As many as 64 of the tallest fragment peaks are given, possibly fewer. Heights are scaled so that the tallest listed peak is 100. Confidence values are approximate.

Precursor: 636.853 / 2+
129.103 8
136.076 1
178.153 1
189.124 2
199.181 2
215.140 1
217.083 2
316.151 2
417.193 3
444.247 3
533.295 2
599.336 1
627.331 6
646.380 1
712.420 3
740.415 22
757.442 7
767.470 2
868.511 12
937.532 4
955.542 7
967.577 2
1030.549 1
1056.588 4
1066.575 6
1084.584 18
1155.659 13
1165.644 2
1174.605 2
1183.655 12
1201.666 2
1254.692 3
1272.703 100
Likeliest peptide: REMPLLKSEVA
ID confidence: 99%
PTMs: none; Formula: C55H97N15O17S; Calculated mass: 1271.6908 Da; Backbone bonds with an ion: 7 of 10; Source protein: Exosome complex component 10 (EXOSC10, Q01780)
Ion assignments: {"189.12": "y2", "316.15": "internal SEV", "417.19": "b3", "444.25": "internal KSEV", "533.30": "y5", "599.34": "a5", "627.33": "b5", "646.38": "y6", "712.42": "a6", "740.42": "b6", "868.51": "b7", "937.53": "b8-18", "955.54": "b8", "1056.59": "a9", "1066.58": "b9-18", "1084.58": "b9", "1155.66": "a10", "1165.64": "b10-18", "1183.66": "b10", "1272.70": "p"}

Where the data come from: The sample was taken from Homo sapiens. Immunopeptidomics of HLA class I peptides from HCT116 colon cancer cells treated with the PRMT5 inhibitor T1-44 or DMSO vehicle. The aim is to find retained-intron-derived peptides presented on MHC class I after PRMT5 inhibition. HLA class I complexes immunoprecipitated with W6/32 antibody, eluted with acetic acid, peptides separated on ProSwift RP-1S into two pooled fractions (even/odd), label-free, Orbitrap Fusion Lumos. Conditions of this sample: strain: HCT116; material: colon cancer cells. There was no protease digestion in this experiment. The mass spectrometer used for acquisition was Orbitrap Fusion Lumos.